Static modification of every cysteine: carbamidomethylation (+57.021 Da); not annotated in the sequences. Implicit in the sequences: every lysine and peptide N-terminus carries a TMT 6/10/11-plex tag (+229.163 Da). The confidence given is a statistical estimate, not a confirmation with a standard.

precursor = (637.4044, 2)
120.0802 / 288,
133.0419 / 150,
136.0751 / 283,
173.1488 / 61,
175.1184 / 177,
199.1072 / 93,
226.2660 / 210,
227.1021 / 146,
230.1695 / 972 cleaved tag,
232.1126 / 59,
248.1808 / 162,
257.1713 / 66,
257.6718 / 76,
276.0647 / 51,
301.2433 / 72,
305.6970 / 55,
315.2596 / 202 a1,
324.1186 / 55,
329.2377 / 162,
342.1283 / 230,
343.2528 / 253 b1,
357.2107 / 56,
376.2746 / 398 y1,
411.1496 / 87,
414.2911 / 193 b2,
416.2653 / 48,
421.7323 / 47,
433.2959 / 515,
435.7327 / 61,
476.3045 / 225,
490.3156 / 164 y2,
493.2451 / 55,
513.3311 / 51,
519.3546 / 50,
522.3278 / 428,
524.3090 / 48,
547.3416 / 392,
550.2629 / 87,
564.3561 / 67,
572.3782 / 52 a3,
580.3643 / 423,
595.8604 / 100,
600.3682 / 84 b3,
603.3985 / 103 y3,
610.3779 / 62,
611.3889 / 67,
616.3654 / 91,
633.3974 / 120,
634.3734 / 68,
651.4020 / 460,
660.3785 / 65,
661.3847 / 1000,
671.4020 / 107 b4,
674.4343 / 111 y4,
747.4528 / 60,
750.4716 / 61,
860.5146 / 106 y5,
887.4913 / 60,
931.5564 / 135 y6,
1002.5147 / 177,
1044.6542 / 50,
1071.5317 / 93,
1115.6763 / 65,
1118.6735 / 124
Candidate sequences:
#1 IAWALNK (confident, 99%)
Mods: only the fixed ones
Monoisotopic mass: 1272.7960 Da
Explained intensity: 27%
Bond coverage: 6 of 6
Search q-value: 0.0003
Order taken from the database: none

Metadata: The biological source of the sample is Homo sapiens. The sample: strain: SaOS-2; material: osteosarcoma cells; tmt mix: MST4 overexpression and empty vector control, three replicates each. Proteolysis was carried out with trypsin. Instrument: Orbitrap Fusion (fragmentation by HCD).